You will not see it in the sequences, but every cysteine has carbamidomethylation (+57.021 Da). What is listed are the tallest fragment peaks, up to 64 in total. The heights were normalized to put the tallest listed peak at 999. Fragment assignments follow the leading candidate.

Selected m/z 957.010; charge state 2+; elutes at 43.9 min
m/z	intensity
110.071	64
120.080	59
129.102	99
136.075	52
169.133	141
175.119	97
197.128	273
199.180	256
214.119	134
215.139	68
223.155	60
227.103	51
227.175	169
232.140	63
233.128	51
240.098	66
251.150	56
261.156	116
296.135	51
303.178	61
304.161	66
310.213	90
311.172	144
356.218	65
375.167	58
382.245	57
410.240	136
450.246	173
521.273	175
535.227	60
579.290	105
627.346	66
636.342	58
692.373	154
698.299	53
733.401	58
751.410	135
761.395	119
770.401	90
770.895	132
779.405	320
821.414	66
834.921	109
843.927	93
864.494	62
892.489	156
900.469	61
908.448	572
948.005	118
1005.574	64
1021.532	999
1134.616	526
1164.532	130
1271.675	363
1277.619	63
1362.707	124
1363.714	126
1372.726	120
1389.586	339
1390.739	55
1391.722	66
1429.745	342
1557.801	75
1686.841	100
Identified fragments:
Imm-H 110.07
Imm-F 120.08
y1 175.12
a2 199.18
int HI-28 223.16
b2 227.18
y2 232.14
int HI 251.15
int GTH 296.14
y3 303.18
b3 356.22
y4 450.25
y5 579.29
y11^2+ 636.34
y6 692.37
a7 751.41
b7-18 761.40
y14-18^2+ 770.40
y14-17^2+ 770.90
b7 779.41
y7 821.41
y15-18^2+ 834.92
y15^2+ 843.93
a8 864.49
b8 892.49
y16^2+ 900.47
y8 908.45
precursor-18^2+ 948.01
b9 1005.57
y9 1021.53
y10 1134.62
y11 1271.68
y12 1372.73
y13 1429.75
y14 1557.80
y15 1686.84
Potential peptides:
1. LIEQGTHIISEIEFAGR, probability 99%
Modifications: none; Explained intensity: 68%; Bonds covered: 16 of 16; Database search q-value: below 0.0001; Source protein: UDP-N-acetylmuramoylalanine--D-glutamate ligase (murD, A0A1P8JI15)

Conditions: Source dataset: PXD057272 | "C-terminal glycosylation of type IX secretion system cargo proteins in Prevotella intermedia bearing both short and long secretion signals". The sample was taken from Prevotella intermedia ATCC 25611 = DSM 20706. The proteins had been digested by trypsin. Spectrometer: Orbitrap Fusion Lumos.